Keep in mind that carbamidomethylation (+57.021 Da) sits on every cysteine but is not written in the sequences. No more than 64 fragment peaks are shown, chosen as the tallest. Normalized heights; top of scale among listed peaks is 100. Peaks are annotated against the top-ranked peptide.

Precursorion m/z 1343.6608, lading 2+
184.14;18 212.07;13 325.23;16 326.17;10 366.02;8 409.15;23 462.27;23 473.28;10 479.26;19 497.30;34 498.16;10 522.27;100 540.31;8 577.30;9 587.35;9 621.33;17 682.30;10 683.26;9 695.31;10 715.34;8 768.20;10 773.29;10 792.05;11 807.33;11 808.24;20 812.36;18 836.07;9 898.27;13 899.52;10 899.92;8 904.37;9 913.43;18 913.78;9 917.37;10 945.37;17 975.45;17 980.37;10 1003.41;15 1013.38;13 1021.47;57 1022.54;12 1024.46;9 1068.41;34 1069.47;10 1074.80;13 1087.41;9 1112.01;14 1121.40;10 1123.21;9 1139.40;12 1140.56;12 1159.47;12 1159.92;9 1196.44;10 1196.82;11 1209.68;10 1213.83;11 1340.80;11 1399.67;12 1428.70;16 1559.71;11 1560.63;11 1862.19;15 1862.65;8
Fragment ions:
  409.15 b4-H2O
  522.27 y4
  540.31 b5
  621.33 y5
  695.31 b7-NH3
  807.33 b8-H2O
  808.24 b8-NH3
  898.27 y7
  1068.41 y9
  1069.47 y9 isotope
  1196.82 y10
  1559.71 y13
  1560.63 y13 isotope
Proposed peptides: {"SQPNITAINTSTDFQGLYNVPSYR": "very likely, 90%"}
Chemical formula: C118H180N32O40
Calculated monoisotopic mass: 2685.3035 Da
Error: +1.3 ppm
Explained intensity: 29%
Backbone bonds with an ion: 7 of 23
Protein: Photosystem II extrinsic protein O (Tery_3917, Q10XS5)
Position in protein: 155-178
Taxon: Trichodesmium erythraeum
Measured neutral mass: 2685.307 Da

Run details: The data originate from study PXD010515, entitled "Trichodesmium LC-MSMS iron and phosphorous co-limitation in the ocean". The sample was obtained from Trichodesmium erythraeum IMS101. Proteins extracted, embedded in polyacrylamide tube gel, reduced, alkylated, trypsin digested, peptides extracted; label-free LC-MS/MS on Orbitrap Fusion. The sample: strain: IMS101. Enzymatic digestion was performed using trypsin. Instrument | Orbitrap Fusion. Fragment tolerance: 0.5 m/z.